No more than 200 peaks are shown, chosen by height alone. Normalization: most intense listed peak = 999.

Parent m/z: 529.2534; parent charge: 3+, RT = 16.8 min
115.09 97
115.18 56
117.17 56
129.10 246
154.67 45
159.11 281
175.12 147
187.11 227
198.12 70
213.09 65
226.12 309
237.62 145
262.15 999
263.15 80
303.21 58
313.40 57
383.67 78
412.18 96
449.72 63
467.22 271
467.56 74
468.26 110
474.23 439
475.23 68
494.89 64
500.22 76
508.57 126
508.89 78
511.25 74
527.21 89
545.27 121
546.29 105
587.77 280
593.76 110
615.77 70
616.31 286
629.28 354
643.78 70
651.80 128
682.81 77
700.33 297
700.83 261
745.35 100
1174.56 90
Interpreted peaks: y_1 = 175.12, y_2 = 262.15, y_4 = 474.23, y_4 2+ = 237.62, y_5 = 545.27, y_6 = 616.31, y_7 = 745.35, y_11 2+ = 587.77, y_12 2+ = 651.80, y_13 2+ = 700.33, y_13 3+ = 467.22, b_2 = 187.11, a_2 = 159.11, int PQ-CO = 198.12, int PD = 213.09, int PQ = 226.12, int PQAD = 412.18, y_2 isotope = 263.15, y_13 3+ isotope = 467.56, y_4 isotope = 475.23, y_13 2+ isotope = 700.83
Call: VSPQADDKEAAPDSR [0.99]
Modified residues: none; Molecular formula: C64H104N20O27; Error: +0.2 ppm; From protein: Oxysterol-binding protein (TGGT1_264760, S7UGS9); Protein positions: 55-69; Measured neutral mass: 1584.738 Da; Residues the ladder does not order: V1-S2, A5-K8, P12-D13

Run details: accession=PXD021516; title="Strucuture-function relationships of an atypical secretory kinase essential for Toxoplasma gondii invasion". Sample organism: Toxoplasma gondii GT1. RON4 immunoprecipitate run into SDS-PAGE gel, in-gel trypsin digestion, nanoLC (Easy nLC 1000, C18) on Q Exactive Plus Orbitrap. The sample was digested using trypsin. For these measurements the instrument was Q Exactive Plus.